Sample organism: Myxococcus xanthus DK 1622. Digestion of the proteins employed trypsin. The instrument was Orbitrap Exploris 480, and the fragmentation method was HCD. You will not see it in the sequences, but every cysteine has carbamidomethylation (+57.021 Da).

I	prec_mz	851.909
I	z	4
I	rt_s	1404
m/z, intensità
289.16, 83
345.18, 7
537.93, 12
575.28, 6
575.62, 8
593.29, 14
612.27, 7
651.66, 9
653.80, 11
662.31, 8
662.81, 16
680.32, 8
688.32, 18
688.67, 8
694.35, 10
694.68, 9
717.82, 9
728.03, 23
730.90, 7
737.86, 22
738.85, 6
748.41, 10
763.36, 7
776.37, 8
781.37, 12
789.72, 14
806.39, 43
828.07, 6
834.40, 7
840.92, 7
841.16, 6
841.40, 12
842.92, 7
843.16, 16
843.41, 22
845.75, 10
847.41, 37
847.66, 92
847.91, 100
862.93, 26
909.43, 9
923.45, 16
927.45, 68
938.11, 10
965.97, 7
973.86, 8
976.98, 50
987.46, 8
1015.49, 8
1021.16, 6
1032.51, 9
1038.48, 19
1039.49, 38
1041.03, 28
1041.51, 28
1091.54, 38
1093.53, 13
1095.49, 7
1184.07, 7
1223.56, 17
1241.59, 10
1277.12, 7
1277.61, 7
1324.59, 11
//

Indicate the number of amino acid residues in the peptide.
Residues: 31.

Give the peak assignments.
[(289.16, "y2"), (345.18, "b3"), (537.93, "y14(3+)"), (575.28, "b5-18"), (575.62, "y15(3+)"), (593.29, "b5"), (612.27, "b12(2+)"), (651.66, "y17(3+)"), (653.80, "b13-18(2+)"), (662.31, "b6-18"), (662.81, "b13(2+)"), (680.32, "b6"), (688.32, "y12(2+)"), (694.35, "y18(3+)"), (717.82, "b14-18(2+)"), (728.03, "y19(3+)"), (737.86, "y13(2+)"), (763.36, "b7-18"), (776.37, "b15(2+)"), (781.37, "b7"), (789.72, "y21(3+)"), (806.39, "y14(2+)"), (828.07, "y22(3+)"), (834.40, "b8-18"), (847.41, "precursor-18(4+)"), (847.66, "precursor-17(4+)"), (847.91, "precursor-17(4+) isotope"), (862.93, "y15(2+)"), (923.45, "b9"), (927.45, "y16(2+)"), (938.11, "y26(3+)"), (965.97, "b18(2+)"), (976.98, "y17(2+)"), (1015.49, "b19(2+)"), (1032.51, "y18-17(2+)"), (1038.48, "b10"), (1039.49, "b29(3+)"), (1091.54, "y19(2+)"), (1095.49, "b11"), (1184.07, "y21(2+)"), (1223.56, "b12"), (1241.59, "y22(2+)"), (1277.12, "y23(2+)"), (1324.59, "b13")]

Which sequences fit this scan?
KSETFSTAADGQTQVEIHVLQGEREMAGDNR - secure, 99%

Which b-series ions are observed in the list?
b3, b5, b6, b7, b9, b10, b11, b12, b13, b15, b18, b19 and b29.

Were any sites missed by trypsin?
2, C-terminal to K1 and R24.